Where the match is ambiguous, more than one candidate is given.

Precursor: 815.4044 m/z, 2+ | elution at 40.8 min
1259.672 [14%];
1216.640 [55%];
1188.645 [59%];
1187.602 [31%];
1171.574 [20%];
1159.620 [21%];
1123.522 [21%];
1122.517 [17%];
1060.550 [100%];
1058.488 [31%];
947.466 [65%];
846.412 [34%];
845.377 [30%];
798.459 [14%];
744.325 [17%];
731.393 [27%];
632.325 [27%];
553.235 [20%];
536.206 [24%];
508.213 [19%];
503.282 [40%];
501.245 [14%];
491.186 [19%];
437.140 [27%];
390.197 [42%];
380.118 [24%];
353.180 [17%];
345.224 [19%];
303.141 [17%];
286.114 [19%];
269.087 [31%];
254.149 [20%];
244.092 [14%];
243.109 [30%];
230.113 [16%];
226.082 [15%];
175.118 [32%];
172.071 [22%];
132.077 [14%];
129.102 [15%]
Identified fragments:
y1-H2O 129.102
b2 172.071
int. NE-H2O 226.082
int. NQ 243.109
int. NE 244.092
b3-NH3 269.087
b3 286.114
y3 390.197
y4 503.282
b6-NH3 553.235
y5 632.325
y6 731.393
y7 846.412
y8 947.466
y9 1060.550
y10 1159.620
y11 1216.640
Best match: GNNQGVLTDVELNEK
Probability correct: 99%
Not ruled out: none
Modified residues: none
Formula: C67H112N20O27
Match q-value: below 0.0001
Source protein: magnesium chelatase (CHLH, B5Y3F4)
Species: Phaeodactylum tricornutum
Order not fixed by the main ion series: G1-N2, N13-K15

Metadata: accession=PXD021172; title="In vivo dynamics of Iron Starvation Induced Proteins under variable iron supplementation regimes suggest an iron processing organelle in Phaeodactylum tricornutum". The biological source of the sample is Phaeodactylum tricornutum. Experimental condition: material: cells. The digesting enzyme was trypsin. Instrument used: Q Exactive Plus.